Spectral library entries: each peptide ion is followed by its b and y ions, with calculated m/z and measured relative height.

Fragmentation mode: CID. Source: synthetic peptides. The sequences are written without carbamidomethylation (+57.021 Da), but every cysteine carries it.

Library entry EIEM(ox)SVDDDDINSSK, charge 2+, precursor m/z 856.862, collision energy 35
321.177 8 y3
372.177 4 b3
389.682 1 y7++
435.220 15 y4
447.196 2 y8++
519.212 5 b4
548.304 11 y5
554.244 3 y10++
597.760 2 y11++
606.244 5 b5
663.331 11 y6
671.277 20 y12++
705.312 15 b6
735.799 15 y13++
778.358 15 y7
792.341 15 y14++
820.339 19 b7
893.385 21 y8
935.366 2 b8
1008.412 100 y9
1050.393 1 b9
1107.480 19 y10
1165.420 4 b10
1194.512 33 y11
1278.504 5 b11
1341.547 6 y12
1392.547 5 b12
1470.590 3 y13
1479.579 4 b13
1566.611 5 b14
1583.674 1 y14

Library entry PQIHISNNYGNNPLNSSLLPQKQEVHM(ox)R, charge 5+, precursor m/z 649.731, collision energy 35
226.119 2 b2
229.780 1 y5+++
230.110 1 y3++
272.466 1 y6+++
279.644 1 y4++
295.176 2 b5++
315.164 1 y7+++
322.154 1 y2
338.692 1 b6++
339.203 1 b3
344.166 1 y5++
390.201 2 y9+++
395.714 2 b7++
408.195 1 y6++
427.896 2 y10+++
452.735 7 b8++
459.213 1 y3
465.591 2 y11+++
472.243 2 y7++
476.262 3 b4
494.601 1 y12+++
523.612 4 y13+++
534.267 13 b9++
536.272 3 y8++
558.282 2 y4
561.626 13 y14+++
562.778 2 b10++
584.798 22 y9++
599.321 4 y15+++
619.799 9 b11++
631.672 34 y16+++
641.340 18 y10++
669.686 8 y17+++
676.378 1 b6
676.821 45 b12++
687.324 2 y5
697.882 13 y11++
707.701 7 y18+++
725.347 9 b13++
726.708 34 y19+++
741.398 12 y12++
781.062 6 y20+++
781.889 7 b14++
784.914 15 y13++
790.421 5 b7
810.756 5 b22+++
815.383 3 y6
819.076 4 y21+++
838.911 3 b15++
841.936 100 y14++
853.442 2 b23+++
882.427 1 b16++
896.456 2 b24+++
898.478 4 y15++
904.464 3 b8
923.796 1 y24+++
929.479 1 b25+++
943.478 1 y7
947.004 7 y16++
969.482 1 y25+++
975.165 3 b26+++
1004.026 2 y17++
1061.047 1 y18++
1067.527 1 b9
1071.536 1 y8
1087.553 1 b20++
1089.558 1 y19++
1124.548 1 b10
1151.582 2 b21++
1168.589 1 y9
1171.089 1 y20++
1238.591 1 b11
1279.659 1 b23++
1344.180 1 b24++
1352.634 1 b12

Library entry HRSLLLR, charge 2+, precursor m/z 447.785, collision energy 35
175.119 76 y1
247.645 12 b4++
288.203 12 y2
294.167 43 b2
304.187 16 b5++
360.729 13 b6++
379.256 27 y6++
381.199 10 b3
401.287 46 y3
494.283 11 b4
514.371 15 y4
601.403 100 y5
607.367 47 b5
720.452 99 b6
757.504 3 y6

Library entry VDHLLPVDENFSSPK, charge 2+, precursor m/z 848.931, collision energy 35
244.166 1 y2
331.198 1 y3
352.162 7 b3
418.230 1 y4
445.243 1 b8++
462.209 1 y8++
465.246 13 b4
509.764 1 b9++
511.743 1 y9++
560.269 4 y10++
565.298 1 y5
578.330 43 b5
616.812 1 y11++
640.320 1 b11++
675.382 1 b6
679.341 1 y6
741.883 13 y13++
774.451 2 b7
775.878 1 b14++
799.396 2 y14++
808.384 4 y7
889.478 2 b8
923.411 3 y8
1018.520 1 b9
1022.479 1 y9
1119.532 100 y10
1132.563 1 b10
1232.616 23 y11
1279.632 1 b11
1345.700 4 y12
1366.664 1 b12
1453.696 2 b13
1482.759 1 y13
1550.749 1 b14

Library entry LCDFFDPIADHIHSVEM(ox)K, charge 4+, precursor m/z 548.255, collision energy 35
212.099 1 y3++
274.122 4 b2
287.150 1 y7+++
294.148 2 y2
305.149 1 y5++
332.836 1 y8+++
371.178 1 y9+++
373.679 1 y6++
389.149 3 b3
394.857 1 y10+++
423.191 2 y3
430.221 1 y7++
432.552 1 y11+++
464.903 100 y12+++
498.750 3 y8++
503.245 9 y13+++
522.259 2 y4
527.910 3 b13+++
536.217 13 b4
552.268 1 y14+++
556.264 3 y9++
591.782 29 y10++
601.291 4 y15+++
609.291 2 y5
632.958 2 b16+++
639.633 15 y16+++
648.324 12 y11++
666.290 1 b11++
681.969 1 b17+++
683.286 8 b5
692.977 8 y17+++
696.851 45 y12++
722.832 2 b12++
746.350 2 y6
754.364 10 y13++
791.361 1 b13++
798.313 23 b6
827.898 11 y14++
859.434 1 y7
884.412 1 b15++
895.365 4 b7
901.433 1 y15++
958.946 1 y16++
996.493 1 y8
1008.450 1 b8
1111.520 1 y9
1182.557 1 y10
1194.514 1 b10
1331.573 1 b11

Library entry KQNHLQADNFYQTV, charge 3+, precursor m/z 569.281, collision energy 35
186.106 1 b3++
219.134 17 y2
254.635 1 b4++
257.161 1 b2
311.177 6 b5++
347.193 4 y3
371.204 1 b3
375.206 8 b6++
410.725 6 b7++
468.238 6 b8++
508.263 9 b4
510.256 8 y4
525.260 10 b9++
598.794 16 b10++
621.347 2 b5
657.324 2 y5
680.326 39 b11++
744.355 100 b12++
749.405 1 b6
771.367 6 y6
794.879 86 b13++
820.442 4 b7
886.394 1 y7
935.469 1 b8
957.431 1 y8
1049.512 1 b9
1085.490 1 y9
1196.581 1 b10

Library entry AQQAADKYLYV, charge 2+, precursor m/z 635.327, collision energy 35
200.103 2 b2
281.150 33 y2
328.162 3 b3
343.200 1 y5++
357.182 1 b7++
394.234 2 y3
399.199 4 b4
436.232 1 y7++
438.714 1 b8++
470.236 5 b5
495.256 13 b9++
535.779 5 y9++
557.297 2 y4
576.788 100 b10++
585.263 10 b6
685.392 3 y5
713.358 3 b7
800.419 5 y6
871.456 5 y7
876.421 8 b8
942.493 5 y8
989.505 72 b9
1070.552 5 y9
1152.568 5 b10